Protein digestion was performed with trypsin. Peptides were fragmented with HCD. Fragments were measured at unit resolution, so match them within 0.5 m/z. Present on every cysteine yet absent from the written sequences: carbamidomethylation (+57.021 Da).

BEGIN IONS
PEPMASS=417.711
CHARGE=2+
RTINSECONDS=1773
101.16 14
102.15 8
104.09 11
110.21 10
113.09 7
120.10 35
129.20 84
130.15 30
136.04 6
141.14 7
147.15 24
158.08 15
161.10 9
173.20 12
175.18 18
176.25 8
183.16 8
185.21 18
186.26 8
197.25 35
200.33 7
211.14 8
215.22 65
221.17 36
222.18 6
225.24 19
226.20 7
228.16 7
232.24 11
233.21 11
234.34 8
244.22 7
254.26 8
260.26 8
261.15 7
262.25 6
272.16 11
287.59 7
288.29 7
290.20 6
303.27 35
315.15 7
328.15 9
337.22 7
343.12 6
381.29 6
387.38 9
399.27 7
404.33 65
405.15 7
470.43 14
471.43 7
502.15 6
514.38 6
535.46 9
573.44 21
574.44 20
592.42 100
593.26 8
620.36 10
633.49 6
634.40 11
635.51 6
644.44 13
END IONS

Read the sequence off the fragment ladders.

The neutral mass calculated from the precursor m/z 417.711 and charge 2+ is 833.407 Da.

Stepping through the y ions from the C-terminus, beginning from water plus a proton (19.018):
y1 175.18: +156.16 = R
y2 232.24: +57.06 = G
y3 303.27: +71.03 = A
y4 404.33: +101.06 = T
y5 535.46: +131.13 = M
y6 592.42: +56.96 = G
Beyond the last y ion, up to the whole peptide (MH+): 241.99 = a gap, perhaps E + L/I, or K/Q + N

Combined: (241.99 Da)GMTAGR. These steps give only the mass of each gap.

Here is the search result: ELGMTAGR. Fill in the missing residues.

241.99 Da is EL, whose residues add up to 242.127.
Calculated mass 833.407 Da; observed 833.407 Da.

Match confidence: 0.99
Annotation: 175.18 is y1 | 232.24 is y2 | 303.27 is y3 | 404.33 is y4 | 535.46 is y5 | 592.42 is y6 | 225.24 is b2-18 | 514.38 is b5-18 | 215.22 is a2 | 272.16 is a3 | 104.09 is M immonium | 405.15 is y4 M+1 | 593.26 is y6 M+1